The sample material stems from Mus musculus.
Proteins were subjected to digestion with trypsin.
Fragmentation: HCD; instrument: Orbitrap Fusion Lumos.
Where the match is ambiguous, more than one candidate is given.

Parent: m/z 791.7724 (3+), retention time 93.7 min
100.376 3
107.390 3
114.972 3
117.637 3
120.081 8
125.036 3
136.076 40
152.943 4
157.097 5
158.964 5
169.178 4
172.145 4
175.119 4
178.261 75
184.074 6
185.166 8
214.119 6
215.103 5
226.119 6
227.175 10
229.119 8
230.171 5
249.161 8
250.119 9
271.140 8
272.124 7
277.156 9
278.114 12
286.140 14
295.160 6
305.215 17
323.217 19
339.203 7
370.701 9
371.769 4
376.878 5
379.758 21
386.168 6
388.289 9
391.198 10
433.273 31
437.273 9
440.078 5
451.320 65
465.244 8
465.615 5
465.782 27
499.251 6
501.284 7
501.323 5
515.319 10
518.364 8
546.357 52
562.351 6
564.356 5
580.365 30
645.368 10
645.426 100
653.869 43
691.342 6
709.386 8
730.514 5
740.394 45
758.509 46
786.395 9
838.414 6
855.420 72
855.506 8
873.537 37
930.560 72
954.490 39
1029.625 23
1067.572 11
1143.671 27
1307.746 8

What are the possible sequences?
(+304.21)-QIVIDGVNYLVDC(+57.02)EK(+304.21) (0.99)

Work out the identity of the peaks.
imm Y	136.08
internal GV	157.10
internal VN	214.12
internal VD	215.10
internal ID	229.12
internal YL-CO	249.16
internal NY-CO	250.12
internal GVN	271.14
internal DGV	272.12
internal YL	277.16
internal NY	278.11
internal IDG	286.14
intact tag	305.22
y3²⁺	370.70
internal DGVN	386.17
internal NYL	391.20
b1	433.27
y1	451.32
a2	518.36
b2	546.36
y2-H2O	562.35
y2	580.37
b3	645.43
a4	730.51
y3	740.39
b4	758.51
y4	855.42
b5	873.54
b6	930.56
y5	954.49
b7	1029.63
y6	1067.57
b8	1143.67